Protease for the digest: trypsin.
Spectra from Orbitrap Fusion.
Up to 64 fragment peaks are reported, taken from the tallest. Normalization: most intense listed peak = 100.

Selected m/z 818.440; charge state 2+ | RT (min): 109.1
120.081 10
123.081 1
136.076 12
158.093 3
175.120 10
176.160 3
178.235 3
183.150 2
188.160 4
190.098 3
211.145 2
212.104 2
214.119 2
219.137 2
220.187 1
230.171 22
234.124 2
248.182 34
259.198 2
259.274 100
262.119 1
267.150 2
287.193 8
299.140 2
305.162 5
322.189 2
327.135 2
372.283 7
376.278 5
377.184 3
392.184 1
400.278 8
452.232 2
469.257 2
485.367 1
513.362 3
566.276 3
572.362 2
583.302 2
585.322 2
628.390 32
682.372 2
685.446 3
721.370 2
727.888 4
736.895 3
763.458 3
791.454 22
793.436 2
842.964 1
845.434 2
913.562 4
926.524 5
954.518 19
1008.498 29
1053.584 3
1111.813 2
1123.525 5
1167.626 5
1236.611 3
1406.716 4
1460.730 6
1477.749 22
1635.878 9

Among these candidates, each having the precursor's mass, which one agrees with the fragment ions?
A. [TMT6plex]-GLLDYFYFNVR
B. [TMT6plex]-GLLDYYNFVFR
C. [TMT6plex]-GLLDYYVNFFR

C; [TMT6plex]-GLLDYYVNFFR. Ion types: b and y; matched: 10 for A, 13 for B and 17 for C.

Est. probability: 0.99
Peak annotations: immonium F = 120.08, immonium Y = 136.08, y1-NH3 = 158.09, y1 = 175.12, int. VN = 214.12, cleaved tag = 230.17, int. NF-CO = 234.12, a1 = 259.20, int. NF = 262.12, b1 = 287.19, int. YY-CO = 299.14, y2-NH3 = 305.16, y2 = 322.19, int. YY = 327.14, a2 = 372.28, int. YVN = 377.18, int. LDY = 392.18, b2 = 400.28, y3-NH3 = 452.23, y3 = 469.26, a3 = 485.37, b3 = 513.36, y4-NH3 = 566.28, y4 = 583.30, b4 = 628.39, y5 = 682.37, a5 = 763.46, b5 = 791.45, y6 = 845.43, a6 = 926.52, b6 = 954.52, y7 = 1008.50, b7 = 1053.58, y8 = 1123.53, b8 = 1167.63, y9 = 1236.61, p = 1635.88